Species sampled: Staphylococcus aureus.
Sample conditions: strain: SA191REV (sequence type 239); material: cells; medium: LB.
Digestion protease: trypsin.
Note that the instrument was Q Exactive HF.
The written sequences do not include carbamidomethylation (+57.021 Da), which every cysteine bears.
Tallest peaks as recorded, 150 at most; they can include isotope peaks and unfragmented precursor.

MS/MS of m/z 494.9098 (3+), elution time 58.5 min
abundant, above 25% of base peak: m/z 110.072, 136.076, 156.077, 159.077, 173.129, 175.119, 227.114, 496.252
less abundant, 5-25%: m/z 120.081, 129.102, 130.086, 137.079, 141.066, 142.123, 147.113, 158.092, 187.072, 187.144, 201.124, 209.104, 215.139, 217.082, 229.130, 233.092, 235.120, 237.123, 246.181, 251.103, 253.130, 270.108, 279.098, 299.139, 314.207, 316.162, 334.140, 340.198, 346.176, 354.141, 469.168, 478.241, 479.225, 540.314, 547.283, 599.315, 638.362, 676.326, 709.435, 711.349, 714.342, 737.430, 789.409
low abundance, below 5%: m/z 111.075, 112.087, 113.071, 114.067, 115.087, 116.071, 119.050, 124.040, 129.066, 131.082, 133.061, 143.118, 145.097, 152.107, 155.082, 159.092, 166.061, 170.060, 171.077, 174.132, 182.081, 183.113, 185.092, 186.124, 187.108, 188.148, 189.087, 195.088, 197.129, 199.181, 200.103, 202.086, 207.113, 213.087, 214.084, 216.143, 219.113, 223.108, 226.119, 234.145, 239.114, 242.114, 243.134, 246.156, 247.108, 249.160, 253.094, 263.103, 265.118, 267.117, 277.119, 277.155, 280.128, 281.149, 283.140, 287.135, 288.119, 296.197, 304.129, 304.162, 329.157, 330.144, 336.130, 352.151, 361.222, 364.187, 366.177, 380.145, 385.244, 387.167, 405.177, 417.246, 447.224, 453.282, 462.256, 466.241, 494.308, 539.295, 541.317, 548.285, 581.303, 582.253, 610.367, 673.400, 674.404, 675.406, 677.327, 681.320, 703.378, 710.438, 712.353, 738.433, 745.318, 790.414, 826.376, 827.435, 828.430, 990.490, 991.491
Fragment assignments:
* 110.072 = Imm-H
* 111.075 = Imm-H iso1
* 129.102 = y(1)-H2O
* 130.086 = y(1)-NH3
* 136.076 = Imm-Y
* 137.079 = Imm-Y iso1
* 147.113 = y(1)
* 187.144 = a(2)
* 188.148 = a(2) iso1
* 197.129 = b(2)-H2O
* 215.139 = b(2)
* 216.143 = b(2) iso1
* 246.181 = y(2)
* 336.130 = DHT-H2O internal
* 354.141 = DHT internal
* 366.177 = LDH internal
* 380.145 = TDY internal
* 462.256 = y(4)
* 469.168 = DHTD internal
* 581.303 = y(5)-H2O
* 599.315 = y(5)
* 714.342 = y(6)
* 990.490 = y(8)
* 991.491 = y(8) iso1
Match: ITDYYLDHTDVK
Certainty: 99%
Not ruled out: none
Elemental formula: C67H99N15O23; Monoisotopic mass: 1481.7038 Da; Precursor mass error: +2.5 ppm; Cleavages seen: 7 of 11; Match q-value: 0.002; Source protein: ATP-dependent Clp protease ATP-binding subunit ClpL (clpL, Q99R88); Location: 674-685; Neutral mass: 1481.708 Da; Order not shown by the fragments: I1-T2, D3-Y4, Y5-L6, T9-D10
Probably mixed in: YDYMIER [z=2] - y(1) 175.119, b(2) 279.098, y(2) 304.162, y(3) 417.246, y(4) 548.285, y(5) 711.349, y(6) 826.376